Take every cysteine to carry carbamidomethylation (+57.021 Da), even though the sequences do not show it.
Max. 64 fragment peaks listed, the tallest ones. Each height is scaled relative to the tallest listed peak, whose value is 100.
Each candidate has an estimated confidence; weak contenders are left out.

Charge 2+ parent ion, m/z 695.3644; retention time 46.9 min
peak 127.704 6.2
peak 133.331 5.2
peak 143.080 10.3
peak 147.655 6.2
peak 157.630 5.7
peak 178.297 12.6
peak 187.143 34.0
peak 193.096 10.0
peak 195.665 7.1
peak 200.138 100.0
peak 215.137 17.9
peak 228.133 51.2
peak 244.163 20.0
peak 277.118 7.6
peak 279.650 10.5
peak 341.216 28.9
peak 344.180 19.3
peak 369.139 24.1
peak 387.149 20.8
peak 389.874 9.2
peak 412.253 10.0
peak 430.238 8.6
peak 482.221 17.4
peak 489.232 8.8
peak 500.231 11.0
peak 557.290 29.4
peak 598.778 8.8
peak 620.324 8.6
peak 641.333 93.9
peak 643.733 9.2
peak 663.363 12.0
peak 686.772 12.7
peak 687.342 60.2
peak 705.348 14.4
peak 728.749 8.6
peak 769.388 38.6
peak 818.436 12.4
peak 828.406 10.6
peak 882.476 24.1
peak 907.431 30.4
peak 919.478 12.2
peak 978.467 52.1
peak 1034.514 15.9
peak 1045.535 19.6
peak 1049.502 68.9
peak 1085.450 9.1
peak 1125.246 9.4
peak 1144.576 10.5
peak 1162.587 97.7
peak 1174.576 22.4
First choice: TIEYLQPNPASR as its M+1 isotope
Estimated probability: 0.90
Share of listed intensity explained: 27%; Backbone bonds with an ion: 6 of 11; Neutral mass: 1388.714 Da (M+1 peak); Stretches of unproven order: T1-I2, P7-N8, P9-R12
Peak assignments: 430.24 -> y4, 641.33 -> y6, 769.39 -> y7, 882.48 -> y8, 1045.54 -> y9, 1174.58 -> y10, 215.14 -> b2, 344.18 -> b3, 620.32 -> b5, 489.23 -> b4-H2O, 828.41 -> b7-NH3, 187.14 -> a2

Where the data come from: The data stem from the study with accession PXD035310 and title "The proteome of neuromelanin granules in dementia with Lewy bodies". Origin (species): Homo sapiens. Cleavage enzyme: trypsin. Which instrument and fragmentation? Orbitrap Fusion Lumos and HCD.